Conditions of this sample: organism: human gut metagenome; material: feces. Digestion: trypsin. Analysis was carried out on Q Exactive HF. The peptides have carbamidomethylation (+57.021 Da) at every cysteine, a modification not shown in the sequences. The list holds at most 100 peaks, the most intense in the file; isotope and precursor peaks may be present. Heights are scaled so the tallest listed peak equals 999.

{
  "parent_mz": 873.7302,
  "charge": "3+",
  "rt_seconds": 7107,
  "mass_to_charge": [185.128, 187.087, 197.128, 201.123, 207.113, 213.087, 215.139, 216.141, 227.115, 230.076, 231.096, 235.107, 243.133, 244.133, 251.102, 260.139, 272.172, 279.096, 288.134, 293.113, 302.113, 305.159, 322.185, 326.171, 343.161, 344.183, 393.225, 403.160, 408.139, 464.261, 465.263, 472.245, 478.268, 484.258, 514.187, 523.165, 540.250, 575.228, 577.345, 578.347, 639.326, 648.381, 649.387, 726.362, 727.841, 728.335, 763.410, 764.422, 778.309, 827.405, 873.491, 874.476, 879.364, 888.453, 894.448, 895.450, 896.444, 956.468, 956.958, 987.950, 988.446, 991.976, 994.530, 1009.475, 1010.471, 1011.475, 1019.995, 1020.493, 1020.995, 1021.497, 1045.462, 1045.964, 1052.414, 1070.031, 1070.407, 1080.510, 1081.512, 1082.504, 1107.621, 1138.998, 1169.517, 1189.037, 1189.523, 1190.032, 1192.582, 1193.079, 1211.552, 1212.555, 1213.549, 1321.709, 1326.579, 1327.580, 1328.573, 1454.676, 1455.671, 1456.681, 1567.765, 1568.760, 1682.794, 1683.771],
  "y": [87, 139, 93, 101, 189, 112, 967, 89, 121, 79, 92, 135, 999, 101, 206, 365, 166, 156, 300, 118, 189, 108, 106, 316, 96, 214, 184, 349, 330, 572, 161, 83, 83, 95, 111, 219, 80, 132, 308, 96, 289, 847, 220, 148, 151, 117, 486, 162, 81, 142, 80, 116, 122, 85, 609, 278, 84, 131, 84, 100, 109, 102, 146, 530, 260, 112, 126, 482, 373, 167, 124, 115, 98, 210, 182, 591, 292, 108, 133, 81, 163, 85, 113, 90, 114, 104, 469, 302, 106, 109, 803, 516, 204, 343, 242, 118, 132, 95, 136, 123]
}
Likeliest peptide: IETWDYEDLKDMADMDAIAAFR
Assignment confidence: 99%
Molecular formula: C115H171N27O39S2
Calculated mass: 2618.1669 Da
Intensity explained: 70%
Backbone bonds with an ion: 18 of 21
Residues whose order the peaks leave open: I1-E2, Y6-E7, F21-R22
Interpreted peaks: b2 (243.133) | a2 (215.139) | y6 (648.381) | y12 (1326.579) | y8 (894.448) | y10 (1080.510) | y4 (464.261) | y9 (1009.475) | y12 13C (1327.580) | y7 (763.410) | y11 (1211.552) | internal TW-CO (260.139) | internal TWD (403.160) | y13 (1454.676) | internal DYE (408.139) | b3-H2O (326.171) | y5 (577.345) | y11 13C (1212.555) | internal TW (288.134) | y10 13C (1081.512) | y8 13C (895.450) | y9 13C (1010.471) | y13 13C (1455.671) | y6 13C (649.387) | internal DYED (523.165) | b3 (344.183) | internal DY-CO (251.102) | y12 13C2 (1328.573) | internal WD (302.113) | y3 (393.225) | y4 13C (465.263) | internal DY (279.096) | y13^2 (727.841) | y15 (1682.794) | y14 (1567.765) | y18^2 (1045.462) | y13 13C2 (1456.681) | internal YE (293.113) | y18^2 13C (1045.964) | internal ET-H2O (213.087) | y9 13C2 (1011.475) | y17^2 13C (988.446) | y2-NH3 (305.159) | y11 13C2 (1213.549) | y2 (322.185) | y17^2 (987.950) | b8 (1052.414) | y5 13C (578.347) | y14 13C (1568.760) | internal ET (231.096) | a2 13C (216.141) | internal AI (185.128)